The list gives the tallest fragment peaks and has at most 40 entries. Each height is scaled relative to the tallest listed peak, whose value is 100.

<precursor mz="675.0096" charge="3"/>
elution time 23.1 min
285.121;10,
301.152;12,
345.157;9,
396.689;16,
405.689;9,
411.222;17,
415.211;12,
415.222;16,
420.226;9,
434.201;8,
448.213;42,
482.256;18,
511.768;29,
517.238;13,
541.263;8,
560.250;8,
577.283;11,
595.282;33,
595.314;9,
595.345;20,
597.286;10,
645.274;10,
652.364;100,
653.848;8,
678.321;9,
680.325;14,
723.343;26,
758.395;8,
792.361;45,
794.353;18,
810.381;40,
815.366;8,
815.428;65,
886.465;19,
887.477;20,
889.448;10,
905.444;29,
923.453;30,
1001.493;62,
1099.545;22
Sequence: FTQAFQSIVDAYGIATYK
Confidence: firm, 99%
Not ruled out: none
Theoretical neutral mass: 2022.0098 Da; Error: -1.4 ppm; Backbone bonds with an ion: 12 of 17; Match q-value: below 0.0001; Protein's organism: Saccharomyces cerevisiae; Neutral mass: 2022.007 Da; Order not fixed by the main ion series: F1-A4, T16-K18
Assigned peaks: 301.152 (int(TQA)) | 411.222 (y3) | 420.226 (a4) | 434.201 (int(AFQS)) | 448.213 (b4) | 482.256 (y4) | 577.283 (b5-H2O) | 595.282 (b5) | 595.345 (y5) | 652.364 (y6) | 723.343 (b6) | 792.361 (b7-H2O) | 810.381 (b7) | 815.428 (y7) | 886.465 (y8) | 887.477 (y8 iso1) | 905.444 (b8-H2O) | 923.453 (b8) | 1001.493 (y9)

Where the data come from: The sample was obtained from Saccharomyces cerevisiae. Vacuoles were isolated from wild-type and vps35 deletion Saccharomyces cerevisiae grown to stationary phase and analysed by label-free proteomics. The aim was to identify retromer cargoes that accumulate in vacuoles when the retromer subunit Vps35 is missing. Experimental condition: strain: BY4741; material: isolated vacuoles; genotype: vps35 deletion; time: stationary phase. Protease used: trypsin. Spectra were acquired on timsTOF Pro.